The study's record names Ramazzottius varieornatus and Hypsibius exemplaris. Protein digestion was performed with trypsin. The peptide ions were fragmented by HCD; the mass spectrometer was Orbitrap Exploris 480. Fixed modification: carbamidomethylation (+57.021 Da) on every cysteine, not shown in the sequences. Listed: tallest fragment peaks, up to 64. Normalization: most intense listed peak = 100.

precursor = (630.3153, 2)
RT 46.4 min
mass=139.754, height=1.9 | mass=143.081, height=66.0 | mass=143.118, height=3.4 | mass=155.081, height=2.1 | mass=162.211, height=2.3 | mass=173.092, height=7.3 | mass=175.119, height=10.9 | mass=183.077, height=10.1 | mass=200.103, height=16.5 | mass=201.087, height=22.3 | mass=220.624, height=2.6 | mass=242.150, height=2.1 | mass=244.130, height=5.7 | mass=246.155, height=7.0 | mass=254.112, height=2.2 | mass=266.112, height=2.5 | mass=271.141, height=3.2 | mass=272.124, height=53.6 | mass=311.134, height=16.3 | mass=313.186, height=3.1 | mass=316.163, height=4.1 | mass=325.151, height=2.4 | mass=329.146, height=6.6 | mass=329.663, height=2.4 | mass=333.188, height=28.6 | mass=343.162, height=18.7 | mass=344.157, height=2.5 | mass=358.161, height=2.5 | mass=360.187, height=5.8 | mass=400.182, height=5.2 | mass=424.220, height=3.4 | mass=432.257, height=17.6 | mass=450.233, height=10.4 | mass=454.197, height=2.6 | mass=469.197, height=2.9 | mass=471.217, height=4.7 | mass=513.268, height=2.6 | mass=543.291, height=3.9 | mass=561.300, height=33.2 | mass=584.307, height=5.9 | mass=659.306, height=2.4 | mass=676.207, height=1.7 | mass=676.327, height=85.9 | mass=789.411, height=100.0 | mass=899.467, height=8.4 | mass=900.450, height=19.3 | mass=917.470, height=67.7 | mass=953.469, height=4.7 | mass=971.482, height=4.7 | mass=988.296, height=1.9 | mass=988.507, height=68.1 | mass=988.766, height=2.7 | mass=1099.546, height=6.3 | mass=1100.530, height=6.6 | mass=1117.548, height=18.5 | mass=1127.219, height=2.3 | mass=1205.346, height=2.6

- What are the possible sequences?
    AAEAQLDEVSAR [firm]

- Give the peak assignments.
  143.081 = b(2), 173.092 = int. AE-CO, 175.119 = y(1), 183.077 = int. AE-H2O, 200.103 = int. AQ, 201.087 = int. AE, 242.150 = int. QL, 244.130 = a(3), 246.155 = y(2), 254.112 = b(3)-H2O, 272.124 = b(3), 311.134 = int. EAQ-H2O, 313.186 = int. AQL, 316.163 = y(3)-NH3, 325.151 = b(4)-H2O, 329.146 = int. EAQ, 329.663 = y(6)-H2O^2, 333.188 = y(3), 343.162 = b(4), 358.161 = int. LDE, 400.182 = int. AEAQ, 432.257 = y(4), 450.233 = y(8)-H2O^2, 454.197 = b(5)-NH3, 471.217 = b(5), 543.291 = y(5)-H2O, 561.300 = y(5), 584.307 = b(6), 659.306 = y(6)-NH3, 676.327 = y(6), 789.411 = y(7), 899.467 = y(8)-H2O, 900.450 = y(8)-NH3, 917.470 = y(8), 971.482 = y(9)-NH3, 988.507 = y(9), 1099.546 = y(10)-H2O, 1100.530 = y(10)-NH3, 1117.548 = y(10)

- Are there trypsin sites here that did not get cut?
  No missed cleavages.

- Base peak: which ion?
  The ion y(7) gives the peak at m/z 789.411; it corresponds to the last 7 residues (LDEVSAR), charge 1+.

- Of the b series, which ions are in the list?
  b2, b3, b4, b5 and b6.

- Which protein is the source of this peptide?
  Paramyosin (RvY_15115-1, A0A1D1VXA4, Ramazzottius varieornatus), residues 621 to 632 (shared; other genes: 1).